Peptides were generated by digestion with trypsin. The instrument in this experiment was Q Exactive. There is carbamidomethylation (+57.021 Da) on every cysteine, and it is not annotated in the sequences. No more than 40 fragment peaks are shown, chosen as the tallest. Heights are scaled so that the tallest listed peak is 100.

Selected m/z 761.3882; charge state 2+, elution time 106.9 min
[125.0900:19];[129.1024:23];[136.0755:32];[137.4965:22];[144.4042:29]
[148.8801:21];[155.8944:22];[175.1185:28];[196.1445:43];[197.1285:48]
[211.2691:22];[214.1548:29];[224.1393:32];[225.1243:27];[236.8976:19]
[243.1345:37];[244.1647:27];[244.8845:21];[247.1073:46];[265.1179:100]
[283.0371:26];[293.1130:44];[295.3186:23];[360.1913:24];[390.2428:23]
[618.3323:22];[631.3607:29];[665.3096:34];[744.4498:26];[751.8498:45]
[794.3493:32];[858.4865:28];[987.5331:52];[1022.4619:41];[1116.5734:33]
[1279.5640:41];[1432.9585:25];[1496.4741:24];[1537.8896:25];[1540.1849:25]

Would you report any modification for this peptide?
No reportable modification.

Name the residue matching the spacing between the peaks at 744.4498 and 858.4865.
The two peaks differ by 114.0367; this matches asparagine (N), residue mass 114.0429.

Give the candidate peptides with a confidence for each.
EYIEENLELLEK
Confidence in the match: near certain

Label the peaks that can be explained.
y5 = 631.3607 | y6 = 744.4498 | y7 = 858.4865 | y8 = 987.5331 | y9 = 1116.5734 | b2 = 293.1130 | y1-18 = 129.1024 | a2 = 265.1179 | immonium Y = 136.0755